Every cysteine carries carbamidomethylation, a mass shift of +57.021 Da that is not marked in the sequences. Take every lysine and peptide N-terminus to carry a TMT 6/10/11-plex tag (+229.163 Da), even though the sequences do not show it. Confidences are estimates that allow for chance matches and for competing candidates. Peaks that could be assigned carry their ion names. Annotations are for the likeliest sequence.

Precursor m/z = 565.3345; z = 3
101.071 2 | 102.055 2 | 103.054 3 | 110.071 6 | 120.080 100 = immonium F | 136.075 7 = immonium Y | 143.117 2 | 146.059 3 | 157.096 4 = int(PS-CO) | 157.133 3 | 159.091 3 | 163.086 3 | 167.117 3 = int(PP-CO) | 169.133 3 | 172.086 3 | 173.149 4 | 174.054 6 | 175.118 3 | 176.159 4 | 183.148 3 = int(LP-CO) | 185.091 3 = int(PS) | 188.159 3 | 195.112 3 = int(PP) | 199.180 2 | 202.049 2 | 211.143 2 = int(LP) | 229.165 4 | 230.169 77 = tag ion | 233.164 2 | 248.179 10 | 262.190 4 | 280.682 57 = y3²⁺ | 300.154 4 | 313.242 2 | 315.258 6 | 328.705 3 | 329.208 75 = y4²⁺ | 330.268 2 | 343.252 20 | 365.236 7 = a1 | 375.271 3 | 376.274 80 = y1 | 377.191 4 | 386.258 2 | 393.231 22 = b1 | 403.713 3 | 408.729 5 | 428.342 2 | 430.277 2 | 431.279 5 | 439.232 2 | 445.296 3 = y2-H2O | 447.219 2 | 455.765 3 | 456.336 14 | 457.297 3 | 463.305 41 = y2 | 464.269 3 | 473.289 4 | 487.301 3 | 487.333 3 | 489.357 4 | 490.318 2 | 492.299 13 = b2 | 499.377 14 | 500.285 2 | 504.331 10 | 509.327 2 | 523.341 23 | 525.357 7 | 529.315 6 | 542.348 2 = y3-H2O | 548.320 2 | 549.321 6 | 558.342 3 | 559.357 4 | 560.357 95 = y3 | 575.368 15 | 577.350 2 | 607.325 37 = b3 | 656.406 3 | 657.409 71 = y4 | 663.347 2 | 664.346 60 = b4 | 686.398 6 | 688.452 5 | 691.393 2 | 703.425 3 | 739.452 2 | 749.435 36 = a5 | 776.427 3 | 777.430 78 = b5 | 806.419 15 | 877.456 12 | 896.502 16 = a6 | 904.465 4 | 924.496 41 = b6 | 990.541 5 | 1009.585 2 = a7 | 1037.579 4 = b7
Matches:
1) YVDGLFLPPSK, confident
Formula: C76[13C]8H130N14[15N]2O20
Monoisotopic mass: 1692.9856 Da
Intensity explained: 73%
Bond coverage: 10 of 10
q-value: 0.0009
Species: Mus musculus
Observed mass: 1692.982 Da

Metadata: The material is from Mus musculus. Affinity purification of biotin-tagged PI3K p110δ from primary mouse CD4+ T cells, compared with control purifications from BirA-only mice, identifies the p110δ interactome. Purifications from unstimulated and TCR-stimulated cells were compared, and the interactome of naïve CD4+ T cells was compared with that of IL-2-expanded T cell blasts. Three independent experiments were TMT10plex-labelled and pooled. Streptavidin pull-down of p110δ-AviTag or control from lysates; in-gel trypsin digestion; TMT10plex labelling; high-pH reversed-phase fractionation; nLC-MS/MS on Q Exactive Plus with HCD. Conditions of this sample: material: CD4+ T cell blasts; extract: streptavidin affinity purification; mixed: p110δ-AviTag vs control pull-down, unstimulated vs TCR-stimulated. Enzyme: trypsin. The peptide ions were fragmented by HCD; the mass spectrometer was Q Exactive Plus.